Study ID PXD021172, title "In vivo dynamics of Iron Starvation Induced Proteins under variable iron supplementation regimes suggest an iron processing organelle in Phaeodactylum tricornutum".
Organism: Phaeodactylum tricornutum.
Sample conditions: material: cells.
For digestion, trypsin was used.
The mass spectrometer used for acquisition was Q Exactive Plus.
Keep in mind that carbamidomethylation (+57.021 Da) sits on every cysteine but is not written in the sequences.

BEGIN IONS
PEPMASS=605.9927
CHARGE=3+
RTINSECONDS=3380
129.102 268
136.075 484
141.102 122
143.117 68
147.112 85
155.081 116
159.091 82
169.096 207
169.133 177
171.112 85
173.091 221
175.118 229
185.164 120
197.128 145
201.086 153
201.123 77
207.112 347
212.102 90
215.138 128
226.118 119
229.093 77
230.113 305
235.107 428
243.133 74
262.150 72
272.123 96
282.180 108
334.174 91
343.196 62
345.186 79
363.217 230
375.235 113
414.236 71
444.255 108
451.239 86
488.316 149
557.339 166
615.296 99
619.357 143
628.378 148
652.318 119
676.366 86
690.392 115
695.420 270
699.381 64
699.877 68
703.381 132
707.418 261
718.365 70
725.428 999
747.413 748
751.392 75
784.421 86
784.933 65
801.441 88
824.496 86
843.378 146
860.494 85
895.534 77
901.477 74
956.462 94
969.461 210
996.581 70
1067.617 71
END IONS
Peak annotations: 175.118 y1 +R; 262.150 y2 +S; 375.235 y3 +I; 488.316 y4 +I; 619.357 y5 +M; 690.392 y6 +A; 747.413 y7 +G; 860.494 y8 +I; 229.093 b2 +NN; 843.378 b7; 956.462 b8 +L
Peptide: NNLKEDELIGAMIISR (confidence 0.99)
Mods: none | Precursor error: +0.1 ppm | Explained intensity: 19% | Protein: Chaperonin GroEL, chloroplastic (groEL, A0T0H6) | Protein's organism: Phaeodactylum tricornutum | Precursor neutral mass: 1814.956 Da | Stretches of unproven order: L3-E7